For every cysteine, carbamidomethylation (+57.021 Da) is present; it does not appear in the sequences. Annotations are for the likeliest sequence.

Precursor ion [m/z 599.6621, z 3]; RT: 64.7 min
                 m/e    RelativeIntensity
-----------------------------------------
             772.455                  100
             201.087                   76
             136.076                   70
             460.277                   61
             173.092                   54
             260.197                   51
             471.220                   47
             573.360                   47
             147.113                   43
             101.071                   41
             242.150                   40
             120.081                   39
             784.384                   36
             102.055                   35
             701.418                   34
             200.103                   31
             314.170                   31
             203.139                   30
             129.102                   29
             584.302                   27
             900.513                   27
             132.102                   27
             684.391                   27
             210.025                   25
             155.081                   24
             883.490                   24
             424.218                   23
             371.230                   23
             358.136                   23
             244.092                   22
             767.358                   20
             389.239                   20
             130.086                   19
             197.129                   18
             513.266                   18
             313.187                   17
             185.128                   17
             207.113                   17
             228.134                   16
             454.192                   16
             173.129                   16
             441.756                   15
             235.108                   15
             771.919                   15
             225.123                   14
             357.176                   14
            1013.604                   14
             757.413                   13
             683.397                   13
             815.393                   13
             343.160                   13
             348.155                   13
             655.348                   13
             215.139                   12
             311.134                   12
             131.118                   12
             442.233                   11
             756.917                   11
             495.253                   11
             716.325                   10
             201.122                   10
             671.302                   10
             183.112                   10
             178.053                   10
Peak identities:
ion	m/z
y1 +K	147.11
y2 +L	260.20
y3 +E	389.24
y4 +A	460.28
y5 +I	573.36
y6 +Q	701.42
y7 +A	772.46
y8 +Q	900.51
y9 +L	1013.60
b2 +LN	228.13
b3 +D	343.16
b4 +Q	471.22
b5 +I	584.30
b7 +AE	784.38
y1-H2O	129.10
y1-NH3	130.09
y3-H2O	371.23
y6-NH3	684.39
y8-NH3	883.49
y8-H2O^2	441.76
b4-NH3	454.19
b7-NH3	767.36
internal AE-CO	173.09
internal IA	185.13
internal QA	200.10
internal AE	201.09
internal QI	242.15
internal DQ	244.09
internal QIA	313.19
internal IAE	314.17
internal DQI	357.18
internal NDQ	358.14
imm Q	101.07
imm E	102.06
Leading candidate: LNDQIAELQAQIAELK [0.99]
Modified residues: none | Calculated mass: 1795.9680 Da | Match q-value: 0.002 | Protein match: Myosin-9 (MYH9, A0ABI7YXZ1) | Location: 1081-1096 | Taxon: Felis catus | Neutral mass: 1795.964 Da | Residues the ladder does not order: L1-N2, A6-E7

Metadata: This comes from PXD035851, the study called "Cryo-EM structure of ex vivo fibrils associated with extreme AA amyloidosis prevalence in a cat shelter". Organism(s): Felis catus. The proteins were cleaved with trypsin. Note that the data were acquired on Q Exactive with HCD fragmentation.